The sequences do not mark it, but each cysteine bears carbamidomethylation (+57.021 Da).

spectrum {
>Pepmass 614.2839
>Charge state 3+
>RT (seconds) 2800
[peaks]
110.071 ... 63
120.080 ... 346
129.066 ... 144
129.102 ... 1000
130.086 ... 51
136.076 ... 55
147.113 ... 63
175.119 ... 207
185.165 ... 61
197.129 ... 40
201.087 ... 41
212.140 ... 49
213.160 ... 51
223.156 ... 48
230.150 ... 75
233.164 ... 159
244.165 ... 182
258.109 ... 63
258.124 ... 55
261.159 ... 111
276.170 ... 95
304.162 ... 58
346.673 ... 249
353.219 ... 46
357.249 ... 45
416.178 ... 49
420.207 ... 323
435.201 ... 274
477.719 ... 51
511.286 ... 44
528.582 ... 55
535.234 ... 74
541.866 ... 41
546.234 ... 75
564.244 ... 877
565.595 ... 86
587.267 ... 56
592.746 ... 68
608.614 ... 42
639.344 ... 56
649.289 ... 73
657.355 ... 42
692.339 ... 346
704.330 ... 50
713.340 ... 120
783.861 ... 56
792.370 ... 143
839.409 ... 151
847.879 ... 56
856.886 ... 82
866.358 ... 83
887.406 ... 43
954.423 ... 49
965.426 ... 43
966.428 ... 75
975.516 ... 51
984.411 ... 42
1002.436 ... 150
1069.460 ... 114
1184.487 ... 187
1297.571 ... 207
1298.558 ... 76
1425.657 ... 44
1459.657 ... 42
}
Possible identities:
1. GAEGTKLDDDFKEMER (99%)
Chemical formula: C76H121N21O30S
Calculated mass: 1839.8309 Da
Precursor mass error: -0.6 ppm
Share of listed intensity explained: 65%
Bonds covered: 13 of 15
Protein match: Endophilin-A1 (SH3GL2, Q99962)
Protein positions: 23-38
Protein's organism: Homo sapiens
Order taken from the database: G1-A2, G4-T5
Identified fragments: 564.244 is y4, 692.339 is y5, 120.080 is imm F, 420.207 is y6 2+, 435.201 is y3, 346.673 is y5 2+, 175.119 is y1, 1297.571 is y10, 1184.487 is y9, 839.409 is y6, 1002.436 is b10, 129.066 is b2, 792.370 is y13 2+, 713.340 is y11 2+, 1069.460 is y8, 276.170 is int FK, 856.886 is y14 2+, 230.150 is int TK, 546.234 is y4-H2O, 535.234 is y8 2+, 649.289 is y10 2+, 592.746 is y9 2+, 258.109 is b3, 304.162 is y2, 639.344 is b7-H2O, 783.861 is y13-NH3 2+, 847.879 is y14-H2O 2+, 528.582 is y13 3+, 477.719 is y7 2+, 704.330 is y11-H2O 2+, 416.178 is b5, 212.140 is int TK-H2O, 1425.657 is y11, 887.406 is b9, 657.355 is b7, 608.614 is precursor-NH3 3+, 201.087 is int AE

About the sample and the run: Source organism: Homo sapiens. Recorded for this sample: clinical group: histologically normal; time: adult; material: spinal cord; extract: basic reversed-phase peptide fractionation; method: basic reversed-phase fractionation, LTQ Orbitrap Elite; fraction: 14. Tandem mass spectra were obtained by HCD.